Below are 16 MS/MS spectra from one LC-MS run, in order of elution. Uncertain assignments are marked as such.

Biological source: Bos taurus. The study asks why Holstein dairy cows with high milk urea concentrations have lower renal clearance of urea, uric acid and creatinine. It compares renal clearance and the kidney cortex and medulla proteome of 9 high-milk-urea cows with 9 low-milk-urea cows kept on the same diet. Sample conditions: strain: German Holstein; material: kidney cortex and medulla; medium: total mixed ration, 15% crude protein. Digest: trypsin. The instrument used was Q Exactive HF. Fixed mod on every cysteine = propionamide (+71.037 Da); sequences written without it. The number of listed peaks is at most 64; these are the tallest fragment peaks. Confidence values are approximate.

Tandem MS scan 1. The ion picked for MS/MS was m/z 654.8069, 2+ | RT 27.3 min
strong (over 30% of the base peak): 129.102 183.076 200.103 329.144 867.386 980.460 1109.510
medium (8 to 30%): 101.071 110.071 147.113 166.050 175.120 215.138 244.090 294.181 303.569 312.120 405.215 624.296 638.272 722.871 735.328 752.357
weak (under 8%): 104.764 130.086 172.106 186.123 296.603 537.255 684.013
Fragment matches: 147.11 y1, 294.18 y2, 624.30 y5, 752.36 y6, 867.39 y7, 980.46 y8, 1109.51 y9, 200.10 b2, 329.14 b3, 129.10 y1-H2O, 130.09 y1-NH3, 405.22 y3-H2O, 735.33 y6-NH3, 183.08 b2-NH3, 312.12 b3-NH3, 172.11 a2, 101.07 imm. Q
Proposed peptides: {"AQEIDQSNEFK": 0.99}
Elemental formula: C55H85N15O22
Organism: Bos taurus
Order not shown by the fragments: A1-Q2, S7-E9

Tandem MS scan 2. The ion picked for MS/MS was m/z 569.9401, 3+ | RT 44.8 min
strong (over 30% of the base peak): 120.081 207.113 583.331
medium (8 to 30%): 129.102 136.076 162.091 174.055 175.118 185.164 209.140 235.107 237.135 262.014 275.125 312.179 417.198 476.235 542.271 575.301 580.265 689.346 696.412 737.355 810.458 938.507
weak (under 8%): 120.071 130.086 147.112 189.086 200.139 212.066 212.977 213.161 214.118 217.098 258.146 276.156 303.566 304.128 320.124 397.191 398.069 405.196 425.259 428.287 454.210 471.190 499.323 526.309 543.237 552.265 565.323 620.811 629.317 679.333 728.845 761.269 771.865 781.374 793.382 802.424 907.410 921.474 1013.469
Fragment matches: 175.12 y1, 312.18 y2, 425.26 y3, 526.31 y4, 583.33 y5, 696.41 y6, 810.46 y7, 938.51 y8, 629.32 y10^2, 737.36 y12^2, 235.11 b2, 565.32 y5-H2O, 921.47 y8-NH3, 620.81 y10-NH3^2, 728.85 y12-NH3^2, 771.87 y13-H2O^2, 217.10 b2-H2O, 304.13 b3-H2O, 207.11 a2, 320.12 internal TW(+31.99), 120.08 imm. F
Proposed peptides: {"FSSETW(+31.99)QNLGTLHR": 0.90}
Elemental formula: C74H110N22O25
Organism: Bos taurus
Order not shown by the fragments: F1-S2, S3-E4, T5-W6

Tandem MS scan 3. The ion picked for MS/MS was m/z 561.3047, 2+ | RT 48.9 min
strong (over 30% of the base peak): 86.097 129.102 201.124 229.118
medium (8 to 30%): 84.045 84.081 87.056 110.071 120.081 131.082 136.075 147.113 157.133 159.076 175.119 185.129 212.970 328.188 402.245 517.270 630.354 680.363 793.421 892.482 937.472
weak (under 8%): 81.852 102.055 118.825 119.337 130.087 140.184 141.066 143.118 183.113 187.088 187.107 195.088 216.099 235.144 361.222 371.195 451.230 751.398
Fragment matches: 175.12 y1, 402.25 y4, 517.27 y5, 630.35 y6, 793.42 y7, 892.48 y8, 229.12 b2, 328.19 b3, 201.12 a2, 84.05 imm. E-H2O, 86.10 imm. L/I, 102.06 imm. E, 136.08 imm. Y
Proposed peptides: {"VEVYLDGGIR via the M+1 peak": 0.99}
Elemental formula: C50H81N13O16
Organism: Bos taurus
Order not shown by the fragments: V1-E2, G7-I9

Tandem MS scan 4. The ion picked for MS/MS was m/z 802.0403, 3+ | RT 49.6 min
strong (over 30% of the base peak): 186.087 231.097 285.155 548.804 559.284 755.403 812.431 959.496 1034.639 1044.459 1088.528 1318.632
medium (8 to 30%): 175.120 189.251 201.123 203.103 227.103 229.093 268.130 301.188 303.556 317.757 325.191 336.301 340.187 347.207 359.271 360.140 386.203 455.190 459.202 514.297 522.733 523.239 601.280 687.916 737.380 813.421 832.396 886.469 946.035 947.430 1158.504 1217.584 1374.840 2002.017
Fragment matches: 301.19 y3, 1044.46 y9, 522.73 y9^2, 1158.50 y10, 231.10 b2, 360.14 b3, 601.28 b6, 203.10 a2, 523.24 y9^2 iso1
Proposed peptides: {"TEEVAAVTTGPSTNPDSEWEGPK via the M+2 peak": 0.90}
Elemental formula: C102H156N26O41
Organism: Bos taurus
Order not shown by the fragments: T1-E2, V4-A6, V7-T13, P15-E20, G21-K23

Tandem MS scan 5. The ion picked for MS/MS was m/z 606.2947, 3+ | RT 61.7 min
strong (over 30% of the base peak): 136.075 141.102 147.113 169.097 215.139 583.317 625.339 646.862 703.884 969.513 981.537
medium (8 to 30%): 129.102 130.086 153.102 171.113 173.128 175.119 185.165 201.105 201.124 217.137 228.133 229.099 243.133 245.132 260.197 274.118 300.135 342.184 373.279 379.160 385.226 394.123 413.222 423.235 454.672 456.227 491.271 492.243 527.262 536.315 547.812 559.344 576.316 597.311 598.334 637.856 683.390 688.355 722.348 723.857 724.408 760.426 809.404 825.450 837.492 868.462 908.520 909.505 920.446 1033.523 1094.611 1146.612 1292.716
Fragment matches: 175.12 y1, 625.34 y5, 724.41 y6, 837.49 y7, 908.52 y8, 136.08 imm. Y
Proposed peptides: {"M(+15.99)QDEPYQALVAELHR via the M+1 peak": 0.65}

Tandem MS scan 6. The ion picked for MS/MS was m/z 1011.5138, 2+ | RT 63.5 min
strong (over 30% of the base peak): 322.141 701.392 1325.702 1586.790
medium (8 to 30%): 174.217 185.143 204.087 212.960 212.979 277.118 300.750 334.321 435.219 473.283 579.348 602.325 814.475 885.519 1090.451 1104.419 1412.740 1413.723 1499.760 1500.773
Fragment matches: 473.28 y4, 602.33 y5, 701.39 y6, 814.48 y7, 885.52 y8, 1325.70 y12, 1412.74 y13, 1499.76 y14, 1586.79 y15, 322.14 b3, 435.22 b4, 1500.77 y14 iso1
Proposed peptides: {"SAYISSSPDEVALVEGIQR via the M+1 peak": 0.99}
Elemental formula: C87H141N23O32
Organism: Bos taurus
Order not shown by the fragments: S1-Y3, P8-V11, G16-R19

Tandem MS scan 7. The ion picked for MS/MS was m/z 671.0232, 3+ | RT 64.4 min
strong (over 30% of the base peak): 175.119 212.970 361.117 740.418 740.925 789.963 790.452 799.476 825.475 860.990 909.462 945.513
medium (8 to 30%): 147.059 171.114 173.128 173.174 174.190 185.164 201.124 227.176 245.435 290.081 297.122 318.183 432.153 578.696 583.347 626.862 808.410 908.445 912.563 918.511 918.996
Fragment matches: 175.12 y1, 626.86 y11^2, 740.42 y13^2, 789.96 y14^2, 825.48 y15^2, 860.99 y16^2, 918.51 y17^2, 290.08 b2, 361.12 b3, 432.15 b4, 909.46 b17-H2O^2, 147.06 a1, 171.11 internal AV, 227.18 internal IL, 740.93 y13^2 iso1
Proposed peptides: {"CDAAVNLAGENILNPLRR via the M+1 peak": 0.90}
Elemental formula: C84H144N28O27S
Organism: Bos taurus
Order not shown by the fragments: N6-L7, A8-R17

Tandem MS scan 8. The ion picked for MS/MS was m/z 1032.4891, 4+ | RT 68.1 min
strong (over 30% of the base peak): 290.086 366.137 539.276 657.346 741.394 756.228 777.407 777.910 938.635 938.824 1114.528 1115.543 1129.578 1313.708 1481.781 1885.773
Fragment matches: 1313.71 y13, 657.35 y13^2, 1481.78 y15, 741.39 y15^2, 539.28 b5
Proposed peptides: {"ALEPQPQGFDNQAFLNDSDDANWAPAPSPSPSHALPAPR via the M+1 peak": 0.50}

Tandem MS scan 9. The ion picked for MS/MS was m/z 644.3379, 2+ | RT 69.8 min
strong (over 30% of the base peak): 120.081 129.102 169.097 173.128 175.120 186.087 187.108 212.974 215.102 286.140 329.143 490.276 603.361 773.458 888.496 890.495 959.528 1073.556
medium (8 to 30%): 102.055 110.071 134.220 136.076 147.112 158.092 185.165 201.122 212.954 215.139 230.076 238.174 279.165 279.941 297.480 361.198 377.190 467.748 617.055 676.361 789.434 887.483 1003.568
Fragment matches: 175.12 y1, 377.19 y2, 490.28 y3, 603.36 y4, 773.46 y6, 888.50 y7, 959.53 y8, 1073.56 y9, 215.10 b2, 329.14 b3, 158.09 y1-NH3, 187.11 a2, 186.09 internal NA, 230.08 internal DN, 286.14 internal DGL
Proposed peptides: {"VDNADGLLIW(+15.99)R": 0.70}

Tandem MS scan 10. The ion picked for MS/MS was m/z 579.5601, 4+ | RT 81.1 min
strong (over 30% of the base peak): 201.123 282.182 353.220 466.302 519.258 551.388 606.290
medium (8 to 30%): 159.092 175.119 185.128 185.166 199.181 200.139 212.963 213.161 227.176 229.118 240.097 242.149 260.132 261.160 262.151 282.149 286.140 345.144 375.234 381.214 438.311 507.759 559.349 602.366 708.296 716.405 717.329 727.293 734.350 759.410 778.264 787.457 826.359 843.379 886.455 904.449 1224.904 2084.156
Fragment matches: 519.26 y4, 260.13 y4^2, 606.29 y5, 734.35 y6, 904.45 y8, 345.14 b3, 843.38 b9, 717.33 y6-NH3, 886.46 y8-H2O, 507.76 y9-H2O^2, 727.29 b8-NH3, 826.36 b9-NH3, 286.14 internal LGD
Proposed peptides: {"TNELGDGGVLLVLQGLQSPTCK via the M+2 peak": 0.90}
Elemental formula: C99H169N27O34S
Organism: Bos taurus
Order not shown by the fragments: T1-E3, L4-V9, L10-Q14, G15-L16, P19-K22

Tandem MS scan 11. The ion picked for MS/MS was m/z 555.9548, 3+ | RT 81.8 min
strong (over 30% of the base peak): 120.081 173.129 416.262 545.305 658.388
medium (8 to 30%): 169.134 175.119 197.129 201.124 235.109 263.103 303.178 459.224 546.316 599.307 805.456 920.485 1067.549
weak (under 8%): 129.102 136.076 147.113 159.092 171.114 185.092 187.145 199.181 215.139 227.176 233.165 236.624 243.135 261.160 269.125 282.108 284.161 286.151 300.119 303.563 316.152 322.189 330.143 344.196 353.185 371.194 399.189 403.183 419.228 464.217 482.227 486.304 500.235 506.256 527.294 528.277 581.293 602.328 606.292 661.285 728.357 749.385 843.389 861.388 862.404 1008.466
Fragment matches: 175.12 y1, 303.18 y2, 416.26 y3, 545.31 y4, 658.39 y5, 805.46 y6, 920.49 y7, 1067.55 y8, 201.12 b2, 316.15 b3, 403.18 b4, 500.24 b5, 599.31 b6, 1008.47 b9, 286.15 y2-NH3, 527.29 y4-H2O, 528.28 y4-NH3, 482.23 b5-H2O, 581.29 b6-H2O, 728.36 b7-H2O, 843.39 b8-H2O, 173.13 a2, 169.13 internal PV-CO, 185.09 internal SP, 197.13 internal PV, 215.14 internal LE-CO, 233.17 internal FL-CO, 235.11 internal FD-CO, 243.14 internal LE, 261.16 internal FL, 263.10 internal FD, 282.11 internal DSP-H2O, 284.16 internal SPV, 300.12 internal DSP, 344.20 internal PVF, 353.19 internal ELQ-H2O, 371.19 internal ELQ, 399.19 internal VDSP, 459.22 internal PVFD, 606.29 internal PVFDF, 120.08 imm. F
Proposed peptides: {"TVDSPVFDFLELQR": 0.99}
Elemental formula: C76H116N18O24
Organism: Bos taurus
Order not shown by the fragments: T1-V2

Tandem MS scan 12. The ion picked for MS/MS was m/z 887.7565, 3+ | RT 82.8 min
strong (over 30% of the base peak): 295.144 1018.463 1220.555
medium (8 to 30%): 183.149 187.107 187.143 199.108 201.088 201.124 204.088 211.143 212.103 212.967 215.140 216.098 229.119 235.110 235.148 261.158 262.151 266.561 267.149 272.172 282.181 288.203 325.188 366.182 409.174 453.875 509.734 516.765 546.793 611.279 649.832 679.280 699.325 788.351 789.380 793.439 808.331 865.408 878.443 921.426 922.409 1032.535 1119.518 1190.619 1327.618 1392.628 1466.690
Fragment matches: 262.15 y2, 679.28 y6, 808.33 y7, 921.43 y8, 1018.46 y9, 509.73 y9^2, 1119.52 y10, 1220.56 y11, 789.38 y21^3, 295.14 b2, 366.18 b3, 699.33 b5, 1327.62 b11, 216.10 y4-NH3^2, 267.15 a2, 183.15 internal PL-CO, 187.14 internal TL-CO, 199.11 internal TP, 201.12 internal DL-CO, 211.14 internal PL, 215.14 internal TL, 229.12 internal DL
Proposed peptides: {"FFAFWGQDLNTLTTPLECGGESR via the M+1 peak": 0.98}
Elemental formula: C120H174N30O37S
Organism: Bos taurus
Order not shown by the fragments: F4-W5, G6-T11, C18-E21, S22-R23

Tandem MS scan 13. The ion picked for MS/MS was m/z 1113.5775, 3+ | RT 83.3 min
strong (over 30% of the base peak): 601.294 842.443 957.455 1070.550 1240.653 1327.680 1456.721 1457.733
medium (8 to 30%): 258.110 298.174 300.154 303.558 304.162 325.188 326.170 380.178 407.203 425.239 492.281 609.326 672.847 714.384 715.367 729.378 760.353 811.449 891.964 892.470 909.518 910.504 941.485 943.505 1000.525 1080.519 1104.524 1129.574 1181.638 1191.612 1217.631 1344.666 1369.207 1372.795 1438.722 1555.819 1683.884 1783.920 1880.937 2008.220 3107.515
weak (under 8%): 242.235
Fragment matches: 304.16 y2, 601.29 y5, 714.38 y6, 957.46 y8, 1070.55 y9, 1240.65 y11, 1327.68 y12, 1456.72 y13, 1555.82 y14, 1783.92 y16, 892.47 y16^2, 1880.94 y17, 407.20 b3, 729.38 b6, 842.44 b7, 943.51 b8, 1129.57 b9, 1344.67 b11, 672.85 b11^2, 1457.73 b12, 891.96 b15^2, 941.49 b16^2, 1369.21 b24^2, 1438.72 y13-H2O, 326.17 internal PEV, 425.24 internal PEVV
Proposed peptides: {"SYRPPQITWSQLPEVVESGILDQLPAEER via the M+1 peak": 0.99}
Elemental formula: C149H233N39O48
Organism: Bos taurus
Order not shown by the fragments: S1-R3, P4-Q6, S10-Q11, E14-V15, G19-I20, D22-Q23, P25-E27, E28-R29

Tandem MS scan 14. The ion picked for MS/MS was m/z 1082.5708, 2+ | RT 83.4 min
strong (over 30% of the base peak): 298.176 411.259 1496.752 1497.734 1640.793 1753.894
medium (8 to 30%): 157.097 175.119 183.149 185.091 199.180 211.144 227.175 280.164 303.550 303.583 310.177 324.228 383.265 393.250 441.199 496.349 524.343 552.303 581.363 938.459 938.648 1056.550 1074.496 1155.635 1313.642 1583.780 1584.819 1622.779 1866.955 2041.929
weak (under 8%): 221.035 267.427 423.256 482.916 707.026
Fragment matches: 310.18 y2, 423.26 y3, 552.30 y4, 1056.55 y8, 1155.64 y9, 1496.75 y12, 1583.78 y13, 1640.79 y14, 1753.89 y15, 1866.96 y16, 185.09 b2, 298.18 b3, 411.26 b4, 524.34 b5, 581.36 b6, 1622.78 y14-H2O, 280.16 b3-H2O, 393.25 b4-H2O, 157.10 a2, 383.27 a4, 496.35 a5, 183.15 internal PI-CO, 199.18 internal II-CO, 211.14 internal PI, 227.18 internal II, 324.23 internal PII, 441.20 internal PEDV
Proposed peptides: {"SPIILGSPEDVTE(+14.02)FLEIYK": 0.80}

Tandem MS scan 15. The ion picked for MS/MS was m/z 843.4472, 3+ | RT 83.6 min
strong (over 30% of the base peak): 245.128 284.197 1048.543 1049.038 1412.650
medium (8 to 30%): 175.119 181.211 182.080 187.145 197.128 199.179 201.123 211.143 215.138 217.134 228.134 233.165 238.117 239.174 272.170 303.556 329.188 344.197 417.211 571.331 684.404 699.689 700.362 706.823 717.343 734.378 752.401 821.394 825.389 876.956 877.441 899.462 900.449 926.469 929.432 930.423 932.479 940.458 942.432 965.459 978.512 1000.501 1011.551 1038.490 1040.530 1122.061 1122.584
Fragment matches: 717.34 y7, 929.43 y9, 1412.65 y13, 706.82 y13^2, 876.96 y16^2, 926.47 y17^2, 1048.54 y19^2, 1122.06 y20^2, 284.20 b3, 228.13 y3-H2O, 344.20 internal PFV, 684.40 internal PFVLNL, 1049.04 y19^2 iso1
Proposed peptides: {"GLLFPFVLNLPEEKPDRGEEGAV via the M+2 peak": 0.90}
Elemental formula: C116H180N28O35
Organism: Bos taurus
Order not shown by the fragments: G1-L3, P5-F6, L8-L10, P11-K14, P15-D16, R17-V23

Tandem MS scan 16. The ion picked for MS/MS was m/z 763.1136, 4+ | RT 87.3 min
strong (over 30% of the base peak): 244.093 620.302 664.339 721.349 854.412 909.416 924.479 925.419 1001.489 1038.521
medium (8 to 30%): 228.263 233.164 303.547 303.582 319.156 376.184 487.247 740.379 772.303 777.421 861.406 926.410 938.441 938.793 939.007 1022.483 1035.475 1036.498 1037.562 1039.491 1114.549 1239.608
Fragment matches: 319.16 y3, 620.30 y6, 721.35 y7, 909.42 y9, 1022.48 y10, 740.38 b7, 854.41 b8, 1001.49 b9, 1114.55 b10
Proposed peptides: {"GVFHGIENFINEASYM(+15.99)SILGMTPGFGDK via the M+2 peak": 0.80, "GVFHGIENFINEASYMSILGM(+15.99)TPGFGDK via the M+2 peak": 0.05}
Positional isomers that this scan does not fully resolve.
Organism: Bos taurus